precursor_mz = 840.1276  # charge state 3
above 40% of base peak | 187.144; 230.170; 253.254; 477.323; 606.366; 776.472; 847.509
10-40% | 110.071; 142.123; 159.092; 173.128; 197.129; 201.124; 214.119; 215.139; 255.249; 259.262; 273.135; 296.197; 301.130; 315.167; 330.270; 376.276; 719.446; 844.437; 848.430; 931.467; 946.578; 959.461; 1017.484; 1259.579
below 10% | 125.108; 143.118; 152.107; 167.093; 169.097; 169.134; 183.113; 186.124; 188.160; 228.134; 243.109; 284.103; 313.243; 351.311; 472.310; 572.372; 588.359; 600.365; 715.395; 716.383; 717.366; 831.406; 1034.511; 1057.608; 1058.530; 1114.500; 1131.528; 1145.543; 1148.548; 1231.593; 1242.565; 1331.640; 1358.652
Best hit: LTVNWDEDK[TMT6plex]NQVAGIETK[TMT6plex]
Match confidence: strong, 90%
Not ruled out: none close
Formula: C105[13C]8H182N26[15N]2O36 | Monoisotopic mass: 2517.3481 Da | Error: +5.1 ppm | Intensity explained: 64% | Cleavages seen: 8 of 17 | Species: Mytilus galloprovincialis | Precursor neutral mass: 2517.361 Da
Ion assignments:
| m/z | ion |
|---|---|
| 159.092 | Imm-W |
| 173.128 | int. TV-CO |
| 183.113 | int. TV-H2O |
| 186.124 | int. VN-CO |
| 187.144 | a2 |
| 197.129 | b2-H2O |
| 201.124 | int. TV |
| 214.119 | int. VN |
| 215.139 | b2 |
| 228.134 | int. QV |
| 230.170 | cleaved tag |
| 243.109 | int. NQ |
| 273.135 | int. NW-CO |
| 296.197 | b3-H2O |
| 301.130 | int. NW |
| 315.167 | int. TVN |
| 376.276 | y1 |
| 472.310 | int. K[TMT6plex]N |
| 477.323 | y2 |
| 588.359 | y3-H2O |
| 600.365 | int. K[TMT6plex]NQ |
| 606.366 | y3 |
| 715.395 | int. DK[TMT6plex]NQ |
| 717.366 | int. DEDK[TMT6plex] |
| 719.446 | y4 |
| 776.472 | y5 |
| 847.509 | y6 |
| 946.578 | y7 |
| 1057.608 | y8-NH3 |

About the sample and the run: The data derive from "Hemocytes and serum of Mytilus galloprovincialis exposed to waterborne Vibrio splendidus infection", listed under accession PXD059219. Derived from Mytilus galloprovincialis. The sample was digested using trypsin. Instrument: LTQ Orbitrap Elite.